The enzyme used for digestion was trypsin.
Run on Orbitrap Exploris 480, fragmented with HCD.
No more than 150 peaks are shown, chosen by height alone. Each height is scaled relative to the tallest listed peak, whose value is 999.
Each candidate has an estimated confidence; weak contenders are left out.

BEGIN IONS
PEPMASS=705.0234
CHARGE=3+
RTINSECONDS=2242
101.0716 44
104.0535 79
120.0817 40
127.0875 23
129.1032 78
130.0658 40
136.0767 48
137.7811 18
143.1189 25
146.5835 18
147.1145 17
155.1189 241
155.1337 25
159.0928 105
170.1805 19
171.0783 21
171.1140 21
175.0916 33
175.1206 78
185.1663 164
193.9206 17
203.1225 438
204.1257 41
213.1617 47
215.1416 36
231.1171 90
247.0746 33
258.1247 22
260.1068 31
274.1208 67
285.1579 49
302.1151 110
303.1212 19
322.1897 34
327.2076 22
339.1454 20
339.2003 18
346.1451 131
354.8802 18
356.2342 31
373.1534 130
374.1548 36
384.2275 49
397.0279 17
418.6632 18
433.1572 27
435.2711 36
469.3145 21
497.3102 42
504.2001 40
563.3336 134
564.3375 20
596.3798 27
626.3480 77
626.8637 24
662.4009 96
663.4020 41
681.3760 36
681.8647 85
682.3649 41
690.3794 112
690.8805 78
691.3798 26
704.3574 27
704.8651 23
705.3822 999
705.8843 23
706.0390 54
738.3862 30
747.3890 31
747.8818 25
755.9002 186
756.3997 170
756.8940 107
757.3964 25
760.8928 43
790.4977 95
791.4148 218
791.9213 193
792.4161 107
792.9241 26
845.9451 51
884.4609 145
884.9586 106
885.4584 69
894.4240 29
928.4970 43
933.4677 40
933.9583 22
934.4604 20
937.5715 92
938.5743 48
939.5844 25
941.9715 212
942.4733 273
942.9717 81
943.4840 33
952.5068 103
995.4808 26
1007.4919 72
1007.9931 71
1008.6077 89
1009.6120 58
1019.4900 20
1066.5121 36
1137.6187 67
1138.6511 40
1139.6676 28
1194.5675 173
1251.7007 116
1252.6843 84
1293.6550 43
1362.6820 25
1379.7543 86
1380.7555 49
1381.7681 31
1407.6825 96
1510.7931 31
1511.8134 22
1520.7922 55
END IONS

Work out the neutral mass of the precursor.
Applying (m/z − 1.00728) × 3 yields 2112.048 Da.

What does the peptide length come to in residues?
17 residues in total.

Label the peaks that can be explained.
101.0716 -> Q immonium, 104.0535 -> M immonium, 120.0817 -> F immonium, 159.0928 -> W immonium, 175.1206 -> y1, 203.1225 -> a2, 204.1257 -> a2 M+1, 231.1171 -> b2, 247.0746 -> MD internal, 258.1247 -> WA internal, 260.1068 -> MQ internal, 274.1208 -> DW-28 internal, 302.1151 -> DW internal, 303.1212 -> DW internal M+1, 322.1897 -> y2, 346.1451 -> b3, 356.2342 -> KVQ internal, 373.1534 -> DWA internal, 374.1548 -> MQN internal, 433.1572 -> MDW internal, 435.2711 -> y3, 469.3145 -> KVQL internal, 563.3336 -> y4, 564.3375 -> y4 M+1, 626.3480 -> y10^2, 662.4009 -> y5, 663.4020 -> y5 M+1, 681.3760 -> y11-18^2, 681.8647 -> y11-17^2, 682.3649 -> y11-17^2 M+1, 690.3794 -> y11^2, 690.8805 -> y11^2 M+1, 691.3798 -> y11^2 M+2, 747.3890 -> y12-17^2, 755.9002 -> y12^2, 756.3997 -> y12^2 M+1, 790.4977 -> y6, 791.4148 -> y13^2, 791.9213 -> y13^2 M+1, 792.4161 -> y13^2 M+2, 792.9241 -> y13^2 M+3, 884.4609 -> y14^2, 884.9586 -> y14^2 M+1, 885.4584 -> y14^2 M+2, 933.4677 -> y15-17^2, 937.5715 -> y7, 938.5743 -> y7 M+1, 939.5844 -> y7 M+2, 941.9715 -> y15^2, 942.4733 -> y15^2 M+1, 942.9717 -> y15^2 M+2, 1007.4919 -> y16^2, 1007.9931 -> y16^2 M+1, 1008.6077 -> y8, 1009.6120 -> y8 M+1, 1251.7007 -> y10, 1379.7543 -> y11, 1380.7555 -> y11 M+1, 1381.7681 -> y11 M+2, 1510.7931 -> y12

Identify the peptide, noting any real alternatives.
VMDWAMQNEAFKVQLFR
Assignment confidence: almost certain, 99%

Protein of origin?
L-glutamate gamma-semialdehyde dehydrogenase (C3Y92_01280, A0A4V0YQD7, Solidesulfovibrio carbinolicus), residues 37 to 53.

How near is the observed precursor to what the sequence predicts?
Referenced to the computed m/z of 705.0168, the error is +9.4 ppm.

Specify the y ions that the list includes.
y1, y2, y3, y4, y5, y6, y7, y8, y10, y11, y12, y13, y14, y15 and y16.